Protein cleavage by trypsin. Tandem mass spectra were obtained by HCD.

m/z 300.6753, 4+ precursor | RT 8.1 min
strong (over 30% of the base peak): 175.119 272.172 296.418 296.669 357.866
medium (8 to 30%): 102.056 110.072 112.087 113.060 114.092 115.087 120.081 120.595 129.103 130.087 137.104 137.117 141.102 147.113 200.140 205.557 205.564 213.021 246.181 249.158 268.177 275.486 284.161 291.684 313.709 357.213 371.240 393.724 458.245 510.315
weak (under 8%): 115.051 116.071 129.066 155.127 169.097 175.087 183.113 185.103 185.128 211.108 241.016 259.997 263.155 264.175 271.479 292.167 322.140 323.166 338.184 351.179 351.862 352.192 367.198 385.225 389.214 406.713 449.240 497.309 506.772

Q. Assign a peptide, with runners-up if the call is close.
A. KREC[Carbamidomethyl]VRVPR (0.99)

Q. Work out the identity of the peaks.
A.
y8^3: 357.866
prec-NH3^4: 296.418
prec-NH3^4 M+1: 296.669
y2: 272.172
y1: 175.119
imm(R-NH3): 112.087
y7^2: 458.245
y6^2: 393.724
y5^2: 313.709
b2-NH3: 268.177
y3: 371.240
y4-NH3: 510.315
imm(E): 102.056
b6-NH3^2: 406.713
y7-H2O^2: 449.240
y4^2: 264.175

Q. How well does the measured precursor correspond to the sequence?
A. Taking 300.6752 as the calculated m/z, the error equals +0.3 ppm.

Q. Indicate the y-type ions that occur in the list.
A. y1, y2, y3, y4, y5, y6, y7 and y8.

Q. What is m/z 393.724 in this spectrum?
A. It is y6^2 at m/z 393.724: the last 6 residues (CVRVPR), charge 2+.

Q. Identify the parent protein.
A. Cleavage and polyadenylation specificity factor subunit 7 (CPSF7, Q8N684), residues 174 to 182.